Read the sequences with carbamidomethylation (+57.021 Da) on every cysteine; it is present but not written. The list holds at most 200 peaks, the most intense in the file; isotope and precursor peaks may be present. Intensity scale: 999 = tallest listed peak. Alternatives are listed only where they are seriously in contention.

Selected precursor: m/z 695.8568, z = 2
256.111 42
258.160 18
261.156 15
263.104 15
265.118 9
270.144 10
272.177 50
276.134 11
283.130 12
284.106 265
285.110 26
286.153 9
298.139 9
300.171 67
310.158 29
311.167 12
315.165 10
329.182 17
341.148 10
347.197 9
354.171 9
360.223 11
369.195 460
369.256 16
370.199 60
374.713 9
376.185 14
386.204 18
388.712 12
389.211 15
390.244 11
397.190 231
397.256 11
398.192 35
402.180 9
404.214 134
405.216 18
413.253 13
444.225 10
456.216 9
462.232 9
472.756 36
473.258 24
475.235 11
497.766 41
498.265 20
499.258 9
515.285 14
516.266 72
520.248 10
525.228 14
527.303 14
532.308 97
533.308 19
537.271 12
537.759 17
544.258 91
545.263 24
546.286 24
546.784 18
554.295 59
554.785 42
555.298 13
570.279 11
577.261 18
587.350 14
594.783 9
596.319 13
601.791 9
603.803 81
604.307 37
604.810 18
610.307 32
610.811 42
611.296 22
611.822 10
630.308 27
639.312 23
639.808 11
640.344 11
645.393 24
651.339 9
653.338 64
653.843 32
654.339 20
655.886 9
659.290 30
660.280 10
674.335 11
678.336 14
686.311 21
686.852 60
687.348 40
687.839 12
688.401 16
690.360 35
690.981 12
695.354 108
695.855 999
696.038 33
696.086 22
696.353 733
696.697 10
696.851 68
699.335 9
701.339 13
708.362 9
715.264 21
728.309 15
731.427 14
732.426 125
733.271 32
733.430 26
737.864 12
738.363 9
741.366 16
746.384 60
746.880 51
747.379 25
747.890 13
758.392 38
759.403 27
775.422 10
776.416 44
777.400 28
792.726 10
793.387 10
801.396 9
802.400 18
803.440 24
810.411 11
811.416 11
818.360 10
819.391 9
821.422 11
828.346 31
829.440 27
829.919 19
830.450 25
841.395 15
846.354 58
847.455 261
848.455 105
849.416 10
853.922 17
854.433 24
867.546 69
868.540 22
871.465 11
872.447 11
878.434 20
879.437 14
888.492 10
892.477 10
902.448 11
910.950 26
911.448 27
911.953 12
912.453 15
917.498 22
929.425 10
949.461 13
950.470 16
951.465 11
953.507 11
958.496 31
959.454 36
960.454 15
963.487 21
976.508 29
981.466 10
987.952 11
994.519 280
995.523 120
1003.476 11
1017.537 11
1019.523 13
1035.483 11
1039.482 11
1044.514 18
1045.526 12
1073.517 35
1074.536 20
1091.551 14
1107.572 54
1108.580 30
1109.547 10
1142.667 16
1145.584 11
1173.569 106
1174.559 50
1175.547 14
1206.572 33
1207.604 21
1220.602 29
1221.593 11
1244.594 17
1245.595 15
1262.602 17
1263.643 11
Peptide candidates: unassigned
Neutral mass: 1389.699 Da

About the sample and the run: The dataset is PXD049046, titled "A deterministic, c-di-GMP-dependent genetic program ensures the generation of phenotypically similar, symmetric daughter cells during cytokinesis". The sample under study is from Myxococcus xanthus. Conditions of this sample: material: cells; treatment: biotin 100 µM and cephalexin 35 µg/ml; time: 4 h; medium: 1% CTT liquid medium; extract: streptavidin enrichment of biotinylated proteins, on-bead tryptic digest. The protein sample was treated with trypsin for digestion. The instrument in this experiment was Orbitrap Exploris 480; ions were fragmented by HCD.